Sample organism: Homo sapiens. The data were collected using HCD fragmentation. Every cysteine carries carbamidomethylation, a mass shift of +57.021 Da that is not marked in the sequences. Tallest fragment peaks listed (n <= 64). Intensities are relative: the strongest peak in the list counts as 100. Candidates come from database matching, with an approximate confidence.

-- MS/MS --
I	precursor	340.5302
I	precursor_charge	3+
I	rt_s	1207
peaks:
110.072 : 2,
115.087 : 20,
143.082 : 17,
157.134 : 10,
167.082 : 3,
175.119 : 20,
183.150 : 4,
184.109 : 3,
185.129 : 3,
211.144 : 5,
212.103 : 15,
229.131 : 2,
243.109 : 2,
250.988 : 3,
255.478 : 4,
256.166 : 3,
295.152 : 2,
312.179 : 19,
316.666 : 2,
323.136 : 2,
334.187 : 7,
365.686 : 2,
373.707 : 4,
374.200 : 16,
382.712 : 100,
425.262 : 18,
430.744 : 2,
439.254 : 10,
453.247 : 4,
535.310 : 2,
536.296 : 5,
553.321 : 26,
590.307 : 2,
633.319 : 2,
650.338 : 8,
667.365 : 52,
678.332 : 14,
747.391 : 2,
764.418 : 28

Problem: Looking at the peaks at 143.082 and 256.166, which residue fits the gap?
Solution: Observed 113.084, residue mass 113.084, matched to leucine or isoleucine (L/I).

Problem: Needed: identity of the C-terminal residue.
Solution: Arginine, R.

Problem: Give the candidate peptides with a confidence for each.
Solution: {"AALPNQLHR": 0.99}

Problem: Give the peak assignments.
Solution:
y1+	175.119
y2+	312.179
y3+	425.262
y4+	553.321
y5+	667.365
y5++	334.187
y6+	764.418
y6++	382.712
y6+++	255.478
y7++	439.254
b2+	143.082
b3+	256.166
y2-NH3+	295.152
y4-H2O+	535.310
y4-NH3+	536.296
y5-NH3+	650.338
y6-NH3+	747.391
y6-NH3++	374.200
y7-NH3++	430.744
a2+	115.087
internal AL-CO	157.134
internal LP-CO	183.150
internal PN-CO	184.109
internal AL	185.129
internal LP	211.144
internal PN	212.103
internal NQ	243.109
internal LPNQ	453.247
internal PNQLH	590.307
imm. H	110.072